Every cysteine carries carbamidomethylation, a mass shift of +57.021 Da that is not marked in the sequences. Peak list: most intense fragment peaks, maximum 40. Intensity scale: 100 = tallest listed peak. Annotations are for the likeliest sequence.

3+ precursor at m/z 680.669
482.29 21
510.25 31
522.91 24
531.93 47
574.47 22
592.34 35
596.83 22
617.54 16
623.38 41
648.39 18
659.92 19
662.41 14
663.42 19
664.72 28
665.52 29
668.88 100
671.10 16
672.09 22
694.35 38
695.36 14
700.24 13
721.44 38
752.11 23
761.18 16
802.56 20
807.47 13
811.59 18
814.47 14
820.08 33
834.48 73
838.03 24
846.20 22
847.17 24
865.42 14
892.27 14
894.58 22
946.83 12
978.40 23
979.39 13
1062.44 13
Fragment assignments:
* 623.38 = y4
* 694.35 = y5 +A
* 807.47 = y6 +L
* 1062.44 = y9 +PGT
* 531.93 = y9^2
* 761.18 = y13^2
* 811.59 = y14^2 +T
* 847.17 = y15^2 +A
* 648.39 = b6
* 865.42 = b8 +GC
* 978.40 = b9 +L
* 617.54 = b12^2 +PGT
* 695.36 = y5 iso1
* 979.39 = b9 iso1
Matches:
- SFIATQGCLPGTLADFWR (confidence 99%)
Mods: only the fixed ones
Formula: C93H138N24O26S
Theoretical neutral mass: 2038.9935 Da
Share of listed intensity explained: 30%
Bonds covered: 9 of 17
Order not shown by the fragments: S1-I3, G7-C8, P10-T12, D15-R18

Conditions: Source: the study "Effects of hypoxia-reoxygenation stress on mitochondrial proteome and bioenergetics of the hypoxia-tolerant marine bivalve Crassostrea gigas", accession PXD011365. Species: Magallana gigas. Sample conditions: material: gill mitochondria; extract: phosphoprotein-enriched mitochondrial proteins. Protease for the digest: trypsin. Fragment masses are of low resolution, good to about 0.5 m/z.